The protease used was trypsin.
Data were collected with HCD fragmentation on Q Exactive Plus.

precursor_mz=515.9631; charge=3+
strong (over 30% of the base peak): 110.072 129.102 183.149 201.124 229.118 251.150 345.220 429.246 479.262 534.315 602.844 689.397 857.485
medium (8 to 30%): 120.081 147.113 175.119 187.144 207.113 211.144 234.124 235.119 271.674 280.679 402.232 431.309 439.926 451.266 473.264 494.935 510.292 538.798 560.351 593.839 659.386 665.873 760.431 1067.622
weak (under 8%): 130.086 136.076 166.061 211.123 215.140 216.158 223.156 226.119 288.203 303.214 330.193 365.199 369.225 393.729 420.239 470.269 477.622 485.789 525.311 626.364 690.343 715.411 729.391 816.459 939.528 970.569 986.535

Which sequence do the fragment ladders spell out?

Converting the precursor at m/z 515.9631 (3+) to neutral mass gives 1544.867 Da.

The y-ion series, read from the C-terminus, with a start of 19.018 (water plus a proton):
y1 147.113: +128.095 = K
y2 303.214: +156.101 = R
y3 431.309: +128.095 = K
y4 560.351: +129.042 = E
y6 760.431: +200.080 = a gap that fits A + E (order open)
y8 970.569: +210.138 = a gap that fits L/I + P (order open)
y9 1067.622: +97.053 = P
Taking the last y ion from MH+ leaves 478.25 = residues not identified by this step

b series, read from the N-terminus, starting from a proton (1.007):
b2 229.118: +228.111 = a gap that fits D + L/I, or E + V, or M + P (order open)
b4 479.262: +250.144 = a gap that fits H + L/I (order open)
b6 689.397: +210.135 = a gap that fits L/I + P (order open)
b8 857.485: +168.088 = a gap that fits A + P (order open)
b9 986.535: +129.050 = E

The complement of y 970.569 lies 113.08 from b 689.397: L/I
The complement of y 760.431 lies 97.05 from b 689.397: P
The complement of y 760.431 lies 71.03 from b 857.485: A

These singly charged ions give only part of the sequence: <gap 228.111><gap 250.144>PLPAEEKRK. Any L could be I.

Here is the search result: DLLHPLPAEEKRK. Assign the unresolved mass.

228.111 Da is DL, whose residues add up to 228.111.
250.144 Da is LH, whose residues add up to 250.143.
The peptide's calculated mass is 1544.867 Da.

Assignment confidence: secure
Fragment matches: 147.113 -> y1+, 303.214 -> y2+, 431.309 -> y3+, 216.158 -> y3++, 560.351 -> y4+, 280.679 -> y4++, 760.431 -> y6+, 970.569 -> y8+, 485.789 -> y8++, 1067.622 -> y9+, 534.315 -> y9++, 602.844 -> y10++, 402.232 -> y10+++, 659.386 -> y11++, 439.926 -> y11+++, 477.622 -> y12+++, 229.118 -> b2+, 479.262 -> b4+, 689.397 -> b6+, 393.729 -> b7++, 857.485 -> b8+, 429.246 -> b8++, 986.535 -> b9+, 129.102 -> y1-H2O+, 130.086 -> y1-NH3+, 271.674 -> y4-H2O++, 525.311 -> y9-H2O++, 593.839 -> y10-H2O++, 420.239 -> b8-H2O++, 201.124 -> a2+, 451.266 -> a4+, 510.292 -> parent-NH3+++, 183.149 -> internal-PL-CO, 211.144 -> internal-PL, 223.156 -> internal-LH-CO, 235.119 -> internal-HP, 251.150 -> internal-LH, 110.072 -> immonium H